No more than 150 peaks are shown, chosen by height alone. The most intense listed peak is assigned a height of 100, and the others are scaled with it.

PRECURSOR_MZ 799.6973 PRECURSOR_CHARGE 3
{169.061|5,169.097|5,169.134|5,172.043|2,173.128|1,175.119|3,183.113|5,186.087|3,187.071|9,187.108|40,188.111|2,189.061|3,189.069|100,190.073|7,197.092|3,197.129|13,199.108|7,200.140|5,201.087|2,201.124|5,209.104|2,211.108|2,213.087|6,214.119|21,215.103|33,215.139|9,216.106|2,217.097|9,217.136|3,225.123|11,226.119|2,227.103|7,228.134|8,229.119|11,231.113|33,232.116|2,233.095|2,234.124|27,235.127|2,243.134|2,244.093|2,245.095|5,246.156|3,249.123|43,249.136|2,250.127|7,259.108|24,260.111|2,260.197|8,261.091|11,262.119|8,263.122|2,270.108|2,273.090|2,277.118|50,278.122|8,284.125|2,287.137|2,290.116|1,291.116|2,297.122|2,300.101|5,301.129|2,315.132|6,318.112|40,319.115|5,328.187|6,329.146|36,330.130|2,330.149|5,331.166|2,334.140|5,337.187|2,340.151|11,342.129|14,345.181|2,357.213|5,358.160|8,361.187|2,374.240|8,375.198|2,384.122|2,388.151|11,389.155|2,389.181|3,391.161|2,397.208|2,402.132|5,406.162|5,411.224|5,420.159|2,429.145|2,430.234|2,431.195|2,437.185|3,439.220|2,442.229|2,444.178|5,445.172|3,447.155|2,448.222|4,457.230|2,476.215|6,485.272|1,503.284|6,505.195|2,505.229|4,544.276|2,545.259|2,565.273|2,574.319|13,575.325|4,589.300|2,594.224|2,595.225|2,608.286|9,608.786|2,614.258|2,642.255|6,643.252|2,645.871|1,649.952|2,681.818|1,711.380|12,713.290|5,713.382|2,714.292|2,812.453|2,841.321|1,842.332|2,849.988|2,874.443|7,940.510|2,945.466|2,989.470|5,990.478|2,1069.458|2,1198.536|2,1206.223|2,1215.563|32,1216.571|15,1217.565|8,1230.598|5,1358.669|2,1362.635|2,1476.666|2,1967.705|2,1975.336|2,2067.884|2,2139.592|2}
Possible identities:
1) GMEFEIDVNFPEDYHAENLK (98%)
Formula: C107H153N25O36S | Calculated mass: 2396.0631 Da | Precursor error: +2.9 ppm | Backbone bonds with an ion: 13 of 19 | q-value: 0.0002 | Neutral mass: 2396.070 Da | Stretches of unproven order: G1-M2, F4-E5, I6-V8, P11-E12, L19-K20
Identified fragments:
189.07  b2
318.11  b3
329.15  int DVN
1215.56  y10
1216.57  y10 M+1
342.13  int PED
574.32  y5
711.38  y6
388.15  int EFE-H2O
340.15  int EID-H2O
608.29  y10++
358.16  int EID
374.24  y3
260.20  y2
1217.57  y10 M+2
874.44  y7
190.07  b2 M+1
476.22  int DVNF
328.19  int IDV
642.26  int PEDYH
503.28  y4
315.13  int AEN
357.21  y3-NH3
989.47  y8
713.29  int PEDYHA
319.12  b3 M+1
300.10  b3-H2O
406.16  int EFE
330.15  int DVN M+1
505.23  int FEID
575.33  y5 M+1
389.16  int EFE-H2O M+1
608.79  y10++ M+1
457.23  int EIDV
442.23  int IDVN
714.29  int PEDYHA M+1
990.48  y8 M+1
1198.54  y10-NH3
505.20  int PEDY
1362.64  y11
361.19  int VNF
643.25  int PEDYH M+1
297.12  int AEN-H2O
594.22  b5
1476.67  y12
485.27  y4-H2O
681.82  y11++
290.12  a3

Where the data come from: The sample was obtained from Vibrio anguillarum. The peptides come from proteins digested with trypsin. Which instrument and fragmentation? Q Exactive and HCD.